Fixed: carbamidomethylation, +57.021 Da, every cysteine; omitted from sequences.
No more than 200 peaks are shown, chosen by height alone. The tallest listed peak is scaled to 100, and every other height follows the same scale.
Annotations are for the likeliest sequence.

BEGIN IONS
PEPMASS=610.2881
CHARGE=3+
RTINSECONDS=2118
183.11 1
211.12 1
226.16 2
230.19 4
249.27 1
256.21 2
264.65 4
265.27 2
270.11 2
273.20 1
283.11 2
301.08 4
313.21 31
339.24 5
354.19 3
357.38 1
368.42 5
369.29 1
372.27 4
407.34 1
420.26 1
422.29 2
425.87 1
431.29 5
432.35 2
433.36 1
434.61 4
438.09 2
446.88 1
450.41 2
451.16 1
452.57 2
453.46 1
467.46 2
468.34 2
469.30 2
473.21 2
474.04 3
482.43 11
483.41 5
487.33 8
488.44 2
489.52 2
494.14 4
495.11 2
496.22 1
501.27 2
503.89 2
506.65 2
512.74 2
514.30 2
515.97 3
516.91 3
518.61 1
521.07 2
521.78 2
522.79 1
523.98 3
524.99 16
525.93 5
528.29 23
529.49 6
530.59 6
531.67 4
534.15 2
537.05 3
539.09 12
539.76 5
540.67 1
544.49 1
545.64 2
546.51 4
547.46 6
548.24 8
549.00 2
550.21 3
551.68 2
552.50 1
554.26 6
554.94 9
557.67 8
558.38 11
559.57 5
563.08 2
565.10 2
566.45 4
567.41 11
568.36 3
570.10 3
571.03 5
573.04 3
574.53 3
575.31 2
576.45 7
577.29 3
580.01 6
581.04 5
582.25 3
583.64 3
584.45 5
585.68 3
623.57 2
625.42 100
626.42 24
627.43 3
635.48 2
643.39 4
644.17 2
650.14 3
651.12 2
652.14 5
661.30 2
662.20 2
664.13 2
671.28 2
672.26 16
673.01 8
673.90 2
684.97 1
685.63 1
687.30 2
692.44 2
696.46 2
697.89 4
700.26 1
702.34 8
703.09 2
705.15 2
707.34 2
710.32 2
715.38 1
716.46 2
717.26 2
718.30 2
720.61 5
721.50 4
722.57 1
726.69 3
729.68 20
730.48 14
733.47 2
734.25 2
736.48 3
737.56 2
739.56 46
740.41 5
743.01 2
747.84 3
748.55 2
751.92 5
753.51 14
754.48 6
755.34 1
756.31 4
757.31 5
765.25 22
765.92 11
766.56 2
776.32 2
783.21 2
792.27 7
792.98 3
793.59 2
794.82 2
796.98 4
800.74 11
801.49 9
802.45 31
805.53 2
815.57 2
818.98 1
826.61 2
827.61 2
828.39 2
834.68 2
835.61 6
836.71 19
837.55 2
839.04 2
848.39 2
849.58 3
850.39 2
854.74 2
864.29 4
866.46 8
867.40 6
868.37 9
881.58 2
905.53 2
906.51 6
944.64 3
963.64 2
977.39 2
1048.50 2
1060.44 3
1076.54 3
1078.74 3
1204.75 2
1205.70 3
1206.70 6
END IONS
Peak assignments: 431.29 y_5 | 528.29 y_6 +P | 625.42 y_7 +P | 313.21 y_7²⁺ | 753.51 y_8 +Q | 672.26 y_14²⁺ | 729.68 y_15²⁺ +D | 765.25 y_16²⁺ +A | 800.74 y_17²⁺ +A | 230.19 b_3 +SAA | 372.27 b_5 +AA | 487.33 b_6 +D | 1076.54 b_12 | 539.09 b_12²⁺ | 482.43 b_11²⁺ or y_10²⁺ | 432.35 y_5 M+1 | 488.44 b_6 M+1 | 626.42 y_7 M+1 | 754.48 y_8 M+1
Rank 1: SAAAADGGDQPLQPPGAAGR and a sodium ion in place of a proton (+21.982 Da), position not fixed by the fragments
Confidence: 90%
Protein's organism: Mus musculus | Observed mass: 1827.842 Da

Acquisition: Species in the dataset: Mus musculus and Rattus norvegicus. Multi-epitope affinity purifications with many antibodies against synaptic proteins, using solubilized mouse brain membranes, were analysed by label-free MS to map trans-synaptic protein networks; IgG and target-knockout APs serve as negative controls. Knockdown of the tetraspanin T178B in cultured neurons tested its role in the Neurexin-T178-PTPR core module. Sample conditions: material: brain membrane fraction; treatment: affinity purification with anti-XKR6; method: Orbitrap Elite, CID top10. Proteins were subjected to digestion with trypsin. MS2 resolution: low (0.5 m/z tolerance).